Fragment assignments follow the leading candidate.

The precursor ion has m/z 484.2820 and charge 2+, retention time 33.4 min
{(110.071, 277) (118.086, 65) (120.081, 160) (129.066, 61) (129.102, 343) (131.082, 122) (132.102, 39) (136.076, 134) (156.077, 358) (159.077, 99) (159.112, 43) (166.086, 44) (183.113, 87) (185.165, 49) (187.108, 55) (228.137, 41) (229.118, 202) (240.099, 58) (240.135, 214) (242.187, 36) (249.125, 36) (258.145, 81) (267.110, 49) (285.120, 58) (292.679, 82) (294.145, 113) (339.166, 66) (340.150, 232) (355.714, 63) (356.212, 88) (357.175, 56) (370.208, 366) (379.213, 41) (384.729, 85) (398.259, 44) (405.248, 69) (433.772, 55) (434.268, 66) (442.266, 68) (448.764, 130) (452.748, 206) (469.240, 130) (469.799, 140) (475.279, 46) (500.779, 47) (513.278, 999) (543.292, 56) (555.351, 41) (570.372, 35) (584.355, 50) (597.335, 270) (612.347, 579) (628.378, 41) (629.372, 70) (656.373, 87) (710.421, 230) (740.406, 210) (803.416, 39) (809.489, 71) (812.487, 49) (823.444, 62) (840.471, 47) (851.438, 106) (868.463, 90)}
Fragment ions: imm. H at 110.071 | a2 at 131.082 | y1 at 156.077 | b2 at 159.077 | b3-H2O at 240.135 | b3 at 258.145 | y2-H2O at 267.110 | y2 at 285.120 | y6++ at 355.714 | y7++ at 405.248 | int(KALE) at 442.266 | y8++ at 448.764 | y4 at 469.240 | p-H2O++ at 475.279 | y5 at 597.335 | y6 at 710.421 | y7 at 809.489 | b8 at 812.487
Possible peptides:
* ASVIKALEH (prob. 0.99)
Mods: none; Monoisotopic mass: 966.5498 Da; Precursor error: -0.4 ppm; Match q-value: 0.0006; From protein: CTP synthase 1 (CTPS1, P17812); Residues: 315-323; Species: Homo sapiens; Measured neutral mass: 966.549 Da; Order not fixed by the main ion series: A6-L7

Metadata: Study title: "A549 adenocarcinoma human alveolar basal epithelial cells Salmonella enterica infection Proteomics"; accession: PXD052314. Species listed for the study: Escherichia coli and Homo sapiens. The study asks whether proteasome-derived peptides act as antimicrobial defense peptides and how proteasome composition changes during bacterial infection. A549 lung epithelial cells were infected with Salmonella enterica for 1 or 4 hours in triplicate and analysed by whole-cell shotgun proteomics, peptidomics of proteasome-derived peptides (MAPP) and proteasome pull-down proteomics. The sample: strain: A549; material: cells. Protease treatment was omitted before the peptides were measured. Instrument: Orbitrap Exploris 480; fragmentation: HCD.